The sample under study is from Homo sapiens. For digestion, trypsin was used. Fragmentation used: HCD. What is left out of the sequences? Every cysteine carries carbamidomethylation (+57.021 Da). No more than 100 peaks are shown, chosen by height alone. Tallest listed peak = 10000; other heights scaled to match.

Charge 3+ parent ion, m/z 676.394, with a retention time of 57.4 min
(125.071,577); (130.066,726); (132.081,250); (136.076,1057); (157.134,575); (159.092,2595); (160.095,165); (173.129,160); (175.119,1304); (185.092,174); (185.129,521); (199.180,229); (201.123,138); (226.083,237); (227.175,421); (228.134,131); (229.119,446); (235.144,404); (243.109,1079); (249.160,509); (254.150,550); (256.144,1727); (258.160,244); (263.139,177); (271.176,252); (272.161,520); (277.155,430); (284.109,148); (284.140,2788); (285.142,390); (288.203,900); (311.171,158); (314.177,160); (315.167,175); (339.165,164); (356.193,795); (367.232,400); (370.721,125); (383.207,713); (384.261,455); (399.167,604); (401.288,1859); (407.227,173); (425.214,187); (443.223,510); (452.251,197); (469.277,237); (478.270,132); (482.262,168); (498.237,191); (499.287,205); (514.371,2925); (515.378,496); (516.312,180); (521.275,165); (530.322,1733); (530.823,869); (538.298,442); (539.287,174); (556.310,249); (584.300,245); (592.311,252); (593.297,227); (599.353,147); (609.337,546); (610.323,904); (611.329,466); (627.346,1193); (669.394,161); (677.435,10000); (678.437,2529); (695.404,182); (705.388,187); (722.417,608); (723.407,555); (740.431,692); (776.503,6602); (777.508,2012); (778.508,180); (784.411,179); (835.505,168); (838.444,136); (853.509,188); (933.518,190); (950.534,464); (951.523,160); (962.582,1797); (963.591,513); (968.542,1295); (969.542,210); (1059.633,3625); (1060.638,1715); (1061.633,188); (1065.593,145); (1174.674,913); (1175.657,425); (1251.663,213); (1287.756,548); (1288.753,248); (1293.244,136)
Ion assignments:
| m/z | ion |
|---|---|
| 175.119 | y1 |
| 288.203 | y2 |
| 401.288 | y3 |
| 514.371 | y4 |
| 776.503 | y6 |
| 962.582 | y7 |
| 1059.633 | y8 |
| 530.322 | y8++ |
| 1287.756 | y10 |
| 185.129 | b2 |
| 272.161 | b3 |
| 499.287 | b5 |
| 627.346 | b6 |
| 740.431 | b7 |
| 853.509 | b8 |
| 968.542 | b9 |
| 1065.593 | b10 |
| 1251.663 | b11 |
| 271.176 | y2-NH3 |
| 384.261 | y3-NH3 |
| 254.150 | b3-H2O |
| 367.232 | b4-H2O |
| 482.262 | b5-NH3 |
| 609.337 | b6-H2O |
| 610.323 | b6-NH3 |
| 722.417 | b7-H2O |
| 723.407 | b7-NH3 |
| 835.505 | b8-H2O |
| 950.534 | b9-H2O |
| 951.523 | b9-NH3 |
| 157.134 | a2 |
| 599.353 | a6 |
| 173.129 | int(SL-CO) |
| 199.180 | int(IL-CO) |
| 201.123 | int(SL) |
| 227.175 | int(IL) |
| 228.134 | int(LN) |
| 229.119 | int(LD) |
| 235.144 | int(VY-CO) |
| 243.109 | int(NQ) |
| 249.160 | int(YL-CO) |
| 256.144 | int(PW-CO) |
| 263.139 | int(VY) |
| 277.155 | int(YL) |
| 284.140 | int(PW) |
| 315.167 | int(SLN) |
| 356.193 | int(LNQ) |
| 383.207 | int(PWV) |
| 399.167 | int(DPW) |
| 443.223 | int(SLNQ) |
| 469.277 | int(LNQI) |
| 498.237 | int(DPWV) |
| 136.076 | imm. Y |
| 159.092 | imm. W |
| 160.095 | imm. W 13C |
| 285.142 | int(PW) 13C |
| 515.378 | y4 13C |
| 530.823 | y8++ 13C |
| 611.329 | b6-NH3 13C |
| 777.508 | y6 13C |
| 778.508 | y6 13C2 |
| 963.591 | y7 13C |
| 969.542 | b9 13C |
| 1060.638 | y8 13C |
| 1061.633 | y8 13C2 |
| 1288.753 | y10 13C |
Suggested sequence: LASLNQILDPWVYLLLR
Probability correct: 99%
Alternative assignments: none
Protein: Prostaglandin E2 receptor EP3 subtype (PTGER3, P43115) | Residues: 334-350 | Organism: Homo sapiens | Observed mass: 2026.160 Da